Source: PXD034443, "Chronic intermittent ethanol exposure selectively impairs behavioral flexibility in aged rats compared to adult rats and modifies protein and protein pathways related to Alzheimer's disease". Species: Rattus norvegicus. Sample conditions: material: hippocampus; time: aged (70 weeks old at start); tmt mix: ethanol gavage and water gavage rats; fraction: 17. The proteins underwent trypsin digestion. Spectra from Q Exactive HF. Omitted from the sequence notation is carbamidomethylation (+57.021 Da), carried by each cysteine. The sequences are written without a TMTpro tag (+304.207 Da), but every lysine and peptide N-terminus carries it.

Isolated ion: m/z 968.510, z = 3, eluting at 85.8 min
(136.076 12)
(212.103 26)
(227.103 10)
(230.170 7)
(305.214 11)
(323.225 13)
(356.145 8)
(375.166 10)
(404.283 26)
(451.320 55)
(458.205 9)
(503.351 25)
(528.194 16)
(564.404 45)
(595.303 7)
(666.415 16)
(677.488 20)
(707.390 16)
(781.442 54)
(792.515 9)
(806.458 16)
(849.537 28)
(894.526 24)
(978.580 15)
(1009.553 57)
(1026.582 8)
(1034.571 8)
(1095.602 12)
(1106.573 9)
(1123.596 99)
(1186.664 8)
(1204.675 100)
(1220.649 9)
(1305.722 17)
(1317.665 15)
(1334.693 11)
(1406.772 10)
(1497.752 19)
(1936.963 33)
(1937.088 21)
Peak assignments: y1 +K 451.320 | y2 +L 564.404 | y3 +I 677.488 | y4 +D 792.515 | y5 +G 849.537 | y6 +E 978.580 | y8 +PE 1204.675 | y9 +T 1305.722 | y10 +T 1406.772 | b1 +V 404.283 | b2 +V 503.351 | b3 +Y 666.415 | b4 +D 781.442 | b5 +L 894.526 | b6 +D 1009.553 | b7 +N 1123.596 | b8 +P 1220.649 | b9 +N 1334.693 | b10 +Y 1497.752 | y8-H2O 1186.664 | b7-NH3 1106.573 | b9-NH3 1317.665 | a7 1095.602 | int NP 212.103 | int PE 227.103 | int PEE 356.145 | int PNY 375.166 | int PEEGD 528.194 | imm(Y) 136.076 | tag ion 305.214
Proposed peptide: VVYDLDNPNYTTPEEGDILK - 99%
Modifications: only the fixed ones; Monoisotopic mass: 2902.5097 Da; Protein match: Cytosolic carboxypeptidase 1 (Agtpbp1, A6KAI4); Position in protein: 685-704